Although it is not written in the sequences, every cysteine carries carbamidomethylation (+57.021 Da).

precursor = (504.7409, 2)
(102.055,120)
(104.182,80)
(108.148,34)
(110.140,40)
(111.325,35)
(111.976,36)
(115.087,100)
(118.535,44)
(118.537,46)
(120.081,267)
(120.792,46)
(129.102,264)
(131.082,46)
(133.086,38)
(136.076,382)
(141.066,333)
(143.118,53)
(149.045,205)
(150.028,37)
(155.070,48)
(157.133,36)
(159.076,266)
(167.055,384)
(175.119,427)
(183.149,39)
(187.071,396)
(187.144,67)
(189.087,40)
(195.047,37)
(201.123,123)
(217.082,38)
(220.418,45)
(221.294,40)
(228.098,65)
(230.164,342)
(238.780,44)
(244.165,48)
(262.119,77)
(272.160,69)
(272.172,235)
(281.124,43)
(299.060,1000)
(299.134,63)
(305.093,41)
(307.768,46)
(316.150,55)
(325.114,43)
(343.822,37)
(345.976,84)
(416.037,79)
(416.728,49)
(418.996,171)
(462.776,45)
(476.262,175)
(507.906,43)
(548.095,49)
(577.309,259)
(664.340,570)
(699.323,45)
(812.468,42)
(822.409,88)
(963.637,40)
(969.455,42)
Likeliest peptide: ADGTSTGFPR (prob. 0.99)
Modified residues: none; Mass error: +0.0 ppm; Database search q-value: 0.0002; Protein: Proto-oncogene tyrosine-protein kinase receptor Ret (Ret, P35546); Protein positions: 1081-1090; Organism: Mus musculus; Precursor neutral mass: 1007.467 Da; Stretches of unproven order: A1-D2, G3-T4, G7-F8
Fragment ions:
664.340 y(6)
175.119 y(1)
187.071 b(2)
120.081 Imm-F
159.076 a(2)
577.309 y(5)
272.172 y(2)
476.262 y(4)
822.409 y(8)

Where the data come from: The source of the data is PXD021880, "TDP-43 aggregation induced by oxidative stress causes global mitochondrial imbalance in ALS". Sample origin: Mus musculus. Peptides were generated by digestion with trypsin. The measurements were made on Q Exactive HF. Peaks come from MaxQuant's processed lists, in which most multiply charged fragments are given as 1+.